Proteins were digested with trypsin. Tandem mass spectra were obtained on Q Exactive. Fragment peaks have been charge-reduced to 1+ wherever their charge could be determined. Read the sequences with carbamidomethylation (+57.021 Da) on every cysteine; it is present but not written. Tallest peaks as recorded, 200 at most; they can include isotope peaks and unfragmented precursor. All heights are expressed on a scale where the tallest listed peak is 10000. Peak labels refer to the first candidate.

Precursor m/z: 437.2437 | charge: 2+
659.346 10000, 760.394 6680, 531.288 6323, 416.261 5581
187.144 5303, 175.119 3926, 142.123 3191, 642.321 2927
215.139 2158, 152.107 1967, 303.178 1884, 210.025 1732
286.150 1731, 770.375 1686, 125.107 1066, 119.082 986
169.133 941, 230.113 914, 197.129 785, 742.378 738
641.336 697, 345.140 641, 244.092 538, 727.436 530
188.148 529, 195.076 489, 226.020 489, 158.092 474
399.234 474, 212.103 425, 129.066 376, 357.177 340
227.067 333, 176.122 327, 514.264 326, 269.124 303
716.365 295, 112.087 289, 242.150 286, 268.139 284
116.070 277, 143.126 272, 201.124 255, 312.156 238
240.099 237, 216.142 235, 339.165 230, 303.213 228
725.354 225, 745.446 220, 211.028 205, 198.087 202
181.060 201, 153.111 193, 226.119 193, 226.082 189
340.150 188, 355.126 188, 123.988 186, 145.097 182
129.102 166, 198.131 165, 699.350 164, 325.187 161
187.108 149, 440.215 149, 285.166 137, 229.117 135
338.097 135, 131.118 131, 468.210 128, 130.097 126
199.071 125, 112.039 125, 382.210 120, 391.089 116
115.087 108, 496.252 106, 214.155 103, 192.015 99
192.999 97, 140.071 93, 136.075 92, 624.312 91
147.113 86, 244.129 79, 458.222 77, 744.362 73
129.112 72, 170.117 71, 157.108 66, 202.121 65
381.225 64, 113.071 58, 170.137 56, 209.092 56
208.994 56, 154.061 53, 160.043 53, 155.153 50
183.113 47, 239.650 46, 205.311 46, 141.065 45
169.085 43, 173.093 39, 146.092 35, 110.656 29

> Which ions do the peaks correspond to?
175.119 = y1, 303.178 = y2, 416.261 = y3, 531.288 = y4, 659.346 = y5, 760.394 = y6, 215.139 = b2, 458.222 = b4, 157.108 = y1-H2O, 158.092 = y1-NH3, 285.166 = y2-H2O, 286.150 = y2-NH3, 399.234 = y3-NH3, 514.264 = y4-NH3, 641.336 = y5-H2O, 642.321 = y5-NH3, 742.378 = y6-H2O, 197.129 = b2-H2O, 325.187 = b3-H2O, 440.215 = b4-H2O, 187.144 = a2, 201.124 = internal DL-CO, 212.103 = internal TQ-H2O, 214.155 = internal LQ-CO, 229.117 = internal DL, 230.113 = internal TQ, 242.150 = internal LQ, 244.092 = internal QD, 345.140 = internal TQD, 357.177 = internal QDL, 112.087 = immonium R-NH3, 129.112 = immonium R, 176.122 = y1+i, 188.148 = a2+i, 198.131 = b2-H2O+i, 216.142 = b2+i

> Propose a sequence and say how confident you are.
LTQDLQR
Est. probability: 99%
Competing matches: none in contention

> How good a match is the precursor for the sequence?
Error +1.4 ppm vs. calculated m/z 437.2431.

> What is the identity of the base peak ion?
m/z 659.346 is labelled y5, which refers to the last 5 residues (QDLQR), charge 1+.

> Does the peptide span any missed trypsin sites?
Zero missed sites.